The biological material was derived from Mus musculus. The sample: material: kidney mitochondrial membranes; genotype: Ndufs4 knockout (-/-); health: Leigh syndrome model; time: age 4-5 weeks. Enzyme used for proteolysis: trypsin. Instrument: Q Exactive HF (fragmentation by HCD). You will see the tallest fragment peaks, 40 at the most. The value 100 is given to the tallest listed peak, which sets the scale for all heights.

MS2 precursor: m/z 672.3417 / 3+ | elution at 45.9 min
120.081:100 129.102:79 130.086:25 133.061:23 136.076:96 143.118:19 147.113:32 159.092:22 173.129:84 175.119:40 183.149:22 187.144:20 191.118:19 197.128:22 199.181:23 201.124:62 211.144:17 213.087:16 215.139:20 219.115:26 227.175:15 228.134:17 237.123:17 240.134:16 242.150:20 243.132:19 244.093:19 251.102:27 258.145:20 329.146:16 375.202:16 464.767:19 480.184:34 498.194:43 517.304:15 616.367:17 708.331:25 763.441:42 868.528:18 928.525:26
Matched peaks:
- y1, 147.113
- y4, 517.304
- y5, 616.367
- y6, 763.441
- b5, 498.194
- b7, 708.331
- y1-H2O, 129.102
- y1-NH3, 130.086
- y2-H2O, 258.145
- b5-H2O, 480.184
- int(FVQ), 375.202
- F immonium, 120.081
ID: HSDGTPLTSDQIFVQLEK
Confidence in the match: probable
Chemical formula: C88H139N23O31 | Monoisotopic mass: 2014.0007 Da | Precursor mass error: +1.3 ppm | Share of listed intensity explained: 37% | Measured neutral mass: 2014.003 Da | Order not shown by the fragments: H1-T5, P6-L7, T8-I12, Q15-E17